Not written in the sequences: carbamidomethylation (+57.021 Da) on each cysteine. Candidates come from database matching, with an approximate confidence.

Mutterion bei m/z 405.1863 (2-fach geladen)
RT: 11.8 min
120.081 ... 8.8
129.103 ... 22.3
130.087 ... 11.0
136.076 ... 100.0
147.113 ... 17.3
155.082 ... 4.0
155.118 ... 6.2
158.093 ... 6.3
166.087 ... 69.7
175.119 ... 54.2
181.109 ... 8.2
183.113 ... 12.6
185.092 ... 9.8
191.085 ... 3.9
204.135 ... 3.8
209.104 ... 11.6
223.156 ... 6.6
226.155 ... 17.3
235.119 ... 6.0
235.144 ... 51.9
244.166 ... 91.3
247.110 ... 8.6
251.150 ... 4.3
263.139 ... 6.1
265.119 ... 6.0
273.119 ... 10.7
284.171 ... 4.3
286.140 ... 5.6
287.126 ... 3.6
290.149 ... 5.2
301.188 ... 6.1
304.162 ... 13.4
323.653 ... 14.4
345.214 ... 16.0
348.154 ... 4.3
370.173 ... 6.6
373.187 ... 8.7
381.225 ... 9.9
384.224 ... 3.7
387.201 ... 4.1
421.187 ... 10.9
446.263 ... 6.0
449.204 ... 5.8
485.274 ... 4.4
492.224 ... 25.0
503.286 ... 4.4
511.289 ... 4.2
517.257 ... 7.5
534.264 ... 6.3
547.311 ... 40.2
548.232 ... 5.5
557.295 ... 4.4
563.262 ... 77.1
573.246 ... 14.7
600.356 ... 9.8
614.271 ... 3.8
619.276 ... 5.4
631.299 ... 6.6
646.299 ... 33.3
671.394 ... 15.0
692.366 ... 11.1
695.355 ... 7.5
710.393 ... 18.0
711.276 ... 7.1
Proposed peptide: VM[Oxidation]AAMDR
Posterior probability: 99%
Calculated monoisotopic mass: 808.3571 Da
Precursor error: +1.1 ppm
Intensity explained: 25%
Precursor neutral mass: 808.358 Da
Residues whose order the peaks leave open: V1-M2
Ions assigned: y1-NH3 (158.09), y1 (175.12), b2-CH4SO (183.11), b2 (247.11), y2-NH3 (273.12), y2 (290.15), precursor-CH4SO²⁺ (373.19), y3 (421.19), y4 (492.22), y5 (563.26), y6-CH4SO (646.30)

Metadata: The sample was sourced from Moorella thermoacetica ATCC 39073. Sample conditions: strain: ATCC 39073. Protein digestion was performed with trypsin. Precursors were fragmented using HCD; instrument: Orbitrap Fusion Lumos.